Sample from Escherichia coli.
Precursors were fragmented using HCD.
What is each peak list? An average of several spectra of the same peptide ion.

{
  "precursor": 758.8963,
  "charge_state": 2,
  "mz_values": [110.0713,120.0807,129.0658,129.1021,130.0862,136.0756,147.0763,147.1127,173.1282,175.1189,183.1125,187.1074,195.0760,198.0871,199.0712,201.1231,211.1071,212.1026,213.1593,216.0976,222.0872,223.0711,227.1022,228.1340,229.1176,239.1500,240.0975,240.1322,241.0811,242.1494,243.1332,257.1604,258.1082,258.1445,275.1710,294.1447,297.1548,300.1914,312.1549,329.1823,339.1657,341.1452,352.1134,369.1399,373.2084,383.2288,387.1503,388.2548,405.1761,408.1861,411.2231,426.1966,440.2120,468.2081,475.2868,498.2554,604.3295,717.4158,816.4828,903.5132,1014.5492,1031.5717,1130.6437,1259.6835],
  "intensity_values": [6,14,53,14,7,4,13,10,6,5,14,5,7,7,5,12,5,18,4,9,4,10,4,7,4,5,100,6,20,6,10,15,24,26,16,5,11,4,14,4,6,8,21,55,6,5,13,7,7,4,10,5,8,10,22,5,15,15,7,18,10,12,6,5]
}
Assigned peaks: y1-H2O+ at 129.1021, y1-NH3+ at 130.0862, y1+ at 147.1127, int(SI-CO) at 173.1282, int(SI-H2O) at 183.1125, int(SV) at 187.1074, int(QS-H2O) at 198.0871, int(SI) at 201.1231, int(EV-H2O) at 211.1071, int(VI) at 213.1593, int(QS) at 216.0976, int(VQ) at 228.1340, int(EV) at 229.1176, b2-H2O+ at 240.0975, b2-NH3+ at 241.0811, int(IQ) at 242.1494, int(IE) at 243.1332, y2-H2O+ at 257.1604, b2+ at 258.1082, y2-NH3+ at 258.1445, y2+ at 275.1710, int(SVI) at 300.1914, int(SIQ) at 329.1823, b3-H2O+ at 369.1399, b3+ at 387.1503, y3+ at 388.2548, b4-H2O+ at 468.2081, y4+ at 475.2868, y5+ at 604.3295, y6+ at 717.4158, y7+ at 816.4828, y8+ at 903.5132, y9-NH3+ at 1014.5492, y9+ at 1031.5717, y10+ at 1130.6437, y11+ at 1259.6835
Proposed peptides:
1) EQEVQSVIESIQK - 99%
PTMs: none
Intensity explained: 66%
Order not fixed by the main ion series: E1-Q2